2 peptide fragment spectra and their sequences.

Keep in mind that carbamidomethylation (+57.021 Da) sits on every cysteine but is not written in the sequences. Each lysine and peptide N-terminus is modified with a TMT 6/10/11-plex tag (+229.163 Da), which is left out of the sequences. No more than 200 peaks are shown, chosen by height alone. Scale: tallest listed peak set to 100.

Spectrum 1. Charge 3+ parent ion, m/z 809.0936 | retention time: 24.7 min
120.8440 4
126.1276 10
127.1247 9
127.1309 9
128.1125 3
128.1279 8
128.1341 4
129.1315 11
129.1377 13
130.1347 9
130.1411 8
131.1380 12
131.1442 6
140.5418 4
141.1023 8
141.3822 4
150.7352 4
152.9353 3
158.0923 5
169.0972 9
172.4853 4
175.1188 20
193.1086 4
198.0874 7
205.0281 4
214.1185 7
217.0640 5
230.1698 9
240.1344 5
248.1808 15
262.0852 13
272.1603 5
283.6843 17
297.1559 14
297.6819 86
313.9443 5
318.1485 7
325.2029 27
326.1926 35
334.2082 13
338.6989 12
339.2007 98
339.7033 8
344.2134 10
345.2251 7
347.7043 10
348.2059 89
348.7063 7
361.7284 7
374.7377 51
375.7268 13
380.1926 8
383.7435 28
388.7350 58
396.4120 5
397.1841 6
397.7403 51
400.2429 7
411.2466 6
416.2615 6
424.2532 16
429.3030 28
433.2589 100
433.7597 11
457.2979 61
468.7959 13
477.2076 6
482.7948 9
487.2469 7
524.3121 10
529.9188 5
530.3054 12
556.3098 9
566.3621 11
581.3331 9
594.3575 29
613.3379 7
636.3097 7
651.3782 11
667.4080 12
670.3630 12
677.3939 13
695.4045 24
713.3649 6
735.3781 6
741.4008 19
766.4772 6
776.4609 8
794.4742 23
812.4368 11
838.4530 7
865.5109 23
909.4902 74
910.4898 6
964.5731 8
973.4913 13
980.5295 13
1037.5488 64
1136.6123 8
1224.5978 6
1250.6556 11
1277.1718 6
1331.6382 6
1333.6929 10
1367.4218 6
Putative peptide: GGLHTVAVM[Oxidation]NVGAPAAGM[Oxidation]NAAVR (prob. 99%)
Modifications: oxidation on M9 and oxidation on M18 | Formula: C99[13C]4H174N31[15N]O31S2 | Calculated mass: 2424.2569 Da | Explained intensity: 75% | Bond coverage: 14 of 22 | Protein match: ATP-dependent 6-phosphofructokinase, muscle type (Pfkm, P47858) | Order taken from the database: G1-G2, V11-A13, P14-M18, A21-V22
Marked peaks:
  433.2589 b7(2+)
  339.2007 b5-H2O(2+)
  348.2059 b5(2+)
  297.6819 b4(2+)
  909.4902 y10-CH4SO
  1037.5488 y12-CH4SO
  457.2979 b3
  388.7350 b6-H2O(2+)
  397.7403 b6(2+)
  594.3575 b4
  429.3030 a3
  695.4045 b5
  794.4742 b6
  865.5109 b7
  175.1188 y1
  741.4008 y8-CH4SO
  424.2532 b7-H2O(2+)
  297.1559 int(GAPA)
  129.1377 reporter ion
  262.0852 int(M[Oxidation]N)
  980.5295 y11-CH4SO
  973.4913 y10
  677.3939 b5-H2O
  667.4080 a5
  670.3630 y7-CH4SO
  131.1380 reporter ion
  530.3054 y5
  433.7597 b7(2+) isotope
  812.4368 y9-CH4SO
  566.3621 a4
  1250.6556 y14-CH4SO
  129.1315 reporter ion
  344.2134 b2
  126.1276 reporter ion
  127.1309 reporter ion
  556.3098 b9(2+)
  482.7948 b8(2+)
  169.0972 int(AP)
  130.1347 reporter ion
  127.1247 reporter ion
  230.1698 tag ion
  128.1279 reporter ion
  141.1023 int(AP-CO)
  776.4609 b6-H2O
  130.1411 reporter ion
  1136.6123 y13-CH4SO
  964.5731 b8
  339.7033 b5-H2O(2+) isotope
  318.1485 int(AVM[Oxidation])
  487.2469 y10(2+)
  613.3379 b10(2+)
  214.1185 int(NV)
  345.2251 y3
  348.7063 b5(2+) isotope
  910.4898 y10-CH4SO isotope
  766.4772 a6
  416.2615 y4
  131.1442 reporter ion
  158.0923 y1-NH3
  240.1344 int(APA)
  272.1603 int(TVA)
  128.1341 reporter ion

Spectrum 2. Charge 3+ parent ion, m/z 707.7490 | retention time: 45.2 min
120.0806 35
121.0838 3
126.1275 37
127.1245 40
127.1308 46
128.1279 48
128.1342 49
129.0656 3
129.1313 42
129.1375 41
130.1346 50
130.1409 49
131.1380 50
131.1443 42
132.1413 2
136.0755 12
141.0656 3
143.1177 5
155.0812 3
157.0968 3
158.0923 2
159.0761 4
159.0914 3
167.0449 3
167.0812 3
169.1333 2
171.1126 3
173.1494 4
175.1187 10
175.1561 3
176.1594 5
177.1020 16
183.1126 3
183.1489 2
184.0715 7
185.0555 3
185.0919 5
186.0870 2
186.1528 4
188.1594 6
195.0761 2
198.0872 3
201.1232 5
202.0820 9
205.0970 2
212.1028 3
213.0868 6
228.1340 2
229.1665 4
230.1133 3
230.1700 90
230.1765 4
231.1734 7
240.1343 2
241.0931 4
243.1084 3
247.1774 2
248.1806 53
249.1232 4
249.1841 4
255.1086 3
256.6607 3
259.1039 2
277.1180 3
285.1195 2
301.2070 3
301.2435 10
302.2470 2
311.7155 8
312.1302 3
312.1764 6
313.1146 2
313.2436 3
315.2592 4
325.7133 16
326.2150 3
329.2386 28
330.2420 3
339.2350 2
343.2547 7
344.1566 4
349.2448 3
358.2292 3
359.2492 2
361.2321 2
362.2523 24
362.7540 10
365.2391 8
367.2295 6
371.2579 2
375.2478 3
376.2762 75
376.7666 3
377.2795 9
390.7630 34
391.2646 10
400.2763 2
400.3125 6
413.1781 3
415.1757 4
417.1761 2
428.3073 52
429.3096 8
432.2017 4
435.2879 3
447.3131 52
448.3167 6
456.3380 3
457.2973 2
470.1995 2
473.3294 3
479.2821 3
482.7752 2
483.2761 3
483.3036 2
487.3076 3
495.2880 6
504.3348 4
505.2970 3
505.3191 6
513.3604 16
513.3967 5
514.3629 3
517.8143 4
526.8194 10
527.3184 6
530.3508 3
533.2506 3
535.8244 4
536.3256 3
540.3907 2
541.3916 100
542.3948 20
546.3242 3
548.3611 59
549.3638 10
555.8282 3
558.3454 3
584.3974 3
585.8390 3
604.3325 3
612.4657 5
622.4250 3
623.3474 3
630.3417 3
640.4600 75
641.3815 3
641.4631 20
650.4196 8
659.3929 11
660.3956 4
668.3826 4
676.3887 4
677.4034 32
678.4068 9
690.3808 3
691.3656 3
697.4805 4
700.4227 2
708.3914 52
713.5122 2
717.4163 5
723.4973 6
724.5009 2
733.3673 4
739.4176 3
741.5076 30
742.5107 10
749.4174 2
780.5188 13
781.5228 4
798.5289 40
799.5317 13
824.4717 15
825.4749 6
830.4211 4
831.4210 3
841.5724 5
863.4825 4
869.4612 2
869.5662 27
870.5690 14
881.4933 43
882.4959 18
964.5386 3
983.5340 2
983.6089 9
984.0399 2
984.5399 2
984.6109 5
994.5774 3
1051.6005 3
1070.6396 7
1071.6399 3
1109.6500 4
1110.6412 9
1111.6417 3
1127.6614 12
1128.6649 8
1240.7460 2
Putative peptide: VVLVTGANSGIGFETAK (prob. 99%)
Modifications: only the fixed ones | Formula: C90[13C]8H163N21[15N]2O28 | Calculated mass: 2120.2247 Da | Explained intensity: 74% | Bond coverage: 16 of 16 | Order taken from the database: none
Marked peaks:
  541.3916 b3
  230.1700 tag ion
  640.4600 b4
  376.2762 y1
  548.3611 y3
  428.3073 b2
  447.3131 y2
  131.1380 reporter ion
  130.1346 reporter ion
  128.1342 reporter ion
  130.1409 reporter ion
  128.1279 reporter ion
  127.1308 reporter ion
  881.4933 y6
  129.1313 reporter ion
  131.1443 reporter ion
  129.1375 reporter ion
  798.5289 b6
  127.1245 reporter ion
  126.1275 reporter ion
  120.0806 imm(F)
  677.4034 y4
  741.5076 b5
  329.2386 b1
  869.5662 b7
  542.3948 b3 isotope
  641.4631 b4 isotope
  882.4959 y6 isotope
  177.1020 int(GF-CO)
  824.4717 y5
  870.5690 b7 isotope
  799.5317 b6 isotope
  780.5188 b6-H2O
  1127.6614 b10
  659.3929 y4-H2O
  301.2435 a1
  742.5107 b5 isotope
  549.3638 y3 isotope
  202.0820 int(NS)
  678.4068 y4 isotope
  983.6089 b8
  377.2795 y1 isotope
  1110.6412 b10-NH3
  429.3096 b2 isotope
  1128.6649 b10 isotope
  231.1734 tag ion isotope
  184.0715 int(NS-H2O)
  1070.6396 b9
  400.3125 a2
  825.4749 y5 isotope
  448.3167 y2 isotope
  723.4973 b5-H2O
  841.5724 a7
  984.6109 b8 isotope
  513.3967 a3
  143.1177 int(GI-CO)
  612.4657 a4
  201.1232 int(VT)
  781.5228 b6-H2O isotope
  1109.6500 b10-H2O
  344.1566 int(TGAN)
  241.0931 int(NSG-H2O)
  863.4825 y6-H2O
  159.0761 int(TG)
  660.3956 y4-H2O isotope
  249.1232 int(FE-CO)
  330.2420 b1 isotope
  121.0838 imm(F) isotope
  994.5774 y7
  1071.6399 b9 isotope
  141.0656 int(TG-H2O)
  243.1084 int(GAN)
  129.0656 int(GA)
  183.1126 int(VT-H2O)
  277.1180 int(FE)
  1051.6005 y8
  530.3508 y3-H2O
  230.1133 int(TGA)
  1111.6417 b10-NH3 isotope
  171.1126 int(GI)
  212.1028 int(TGA-H2O)
  205.0970 int(GF)
  724.5009 b5-H2O isotope
  259.1039 int(NSG)
  359.2492 y1-NH3
  158.0923 int(AN-CO)
  1240.7460 b11
  132.1413 reporter ion isotope
  186.0870 int(AN)
  713.5122 a5
  302.2470 a1 isotope
  228.1340 int(GIG)

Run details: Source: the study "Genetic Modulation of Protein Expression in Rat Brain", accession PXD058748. The analysed material came from Rattus norvegicus. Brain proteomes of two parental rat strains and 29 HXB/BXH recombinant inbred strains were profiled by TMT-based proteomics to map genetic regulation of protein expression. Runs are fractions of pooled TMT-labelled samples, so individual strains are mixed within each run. Conditions of this sample: material: whole brain. The peptides come from proteins digested with trypsin. Mass spectrometer: Orbitrap Fusion. Fragmentation method: HCD.